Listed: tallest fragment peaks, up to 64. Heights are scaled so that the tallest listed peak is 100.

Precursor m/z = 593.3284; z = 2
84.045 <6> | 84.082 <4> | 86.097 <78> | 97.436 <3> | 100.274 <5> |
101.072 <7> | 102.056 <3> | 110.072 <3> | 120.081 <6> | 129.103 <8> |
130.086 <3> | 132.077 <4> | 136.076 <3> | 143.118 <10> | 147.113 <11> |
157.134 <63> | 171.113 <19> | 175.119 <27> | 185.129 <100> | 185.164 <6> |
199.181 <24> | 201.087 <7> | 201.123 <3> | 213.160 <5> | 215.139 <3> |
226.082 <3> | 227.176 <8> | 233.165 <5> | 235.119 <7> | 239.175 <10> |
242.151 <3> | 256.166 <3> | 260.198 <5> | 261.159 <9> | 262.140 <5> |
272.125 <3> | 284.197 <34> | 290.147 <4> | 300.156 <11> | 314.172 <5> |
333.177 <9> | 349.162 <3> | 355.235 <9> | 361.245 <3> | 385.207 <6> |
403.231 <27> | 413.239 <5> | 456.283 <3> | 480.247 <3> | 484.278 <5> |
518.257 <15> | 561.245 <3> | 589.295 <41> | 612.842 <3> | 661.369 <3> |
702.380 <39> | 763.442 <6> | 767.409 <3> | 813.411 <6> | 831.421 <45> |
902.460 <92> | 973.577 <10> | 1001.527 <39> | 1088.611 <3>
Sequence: ALVAELADLDR (confident)
Mods: none
Mass error: +1.8 ppm
Cleavages seen: 9 of 10
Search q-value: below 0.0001
Protein: Structural maintenance of chromosomes protein 1B (Smc1b, Q920F6)
Precursor neutral mass: 1184.642 Da
Stretches of unproven order: A1-L2
Explained peaks:
- 185.129: b2+
- 902.460: y8+
- 86.097: immonium L/I
- 157.134: a2+
- 831.421: y7+
- 589.295: y5+
- 702.380: y6+
- 1001.527: y9+
- 284.197: b3+
- 175.119: y1+
- 403.231: y3+
- 171.113: internal VA
- 518.257: y4+
- 300.156: internal VAE
- 143.118: internal VA-CO
- 355.235: b4+
- 201.087: internal AE
- 813.411: y7-H2O+
- 185.164: internal LV-CO
- 385.207: internal AELA
- 84.045: immonium E-H2O
- 484.278: b5+
- 413.239: internal LVAE
- 314.172: internal AEL
- 213.160: internal LV
- 290.147: y2+
- 102.056: immonium E
Another precursor seems to contribute: LLQTPHNPISLAMTLK (3+, m/z 593.01): y1+ 147.113, b2+ 227.176, y2+ 260.198, y3+ 361.245, b4+ 456.283, y7+ 763.442, y9+ 973.577

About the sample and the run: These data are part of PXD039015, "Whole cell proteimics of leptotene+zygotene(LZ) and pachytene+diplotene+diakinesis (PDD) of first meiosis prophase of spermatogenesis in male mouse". Species sampled: Mus musculus. Protease for the digest: trypsin. Setup: Q Exactive Plus, HCD.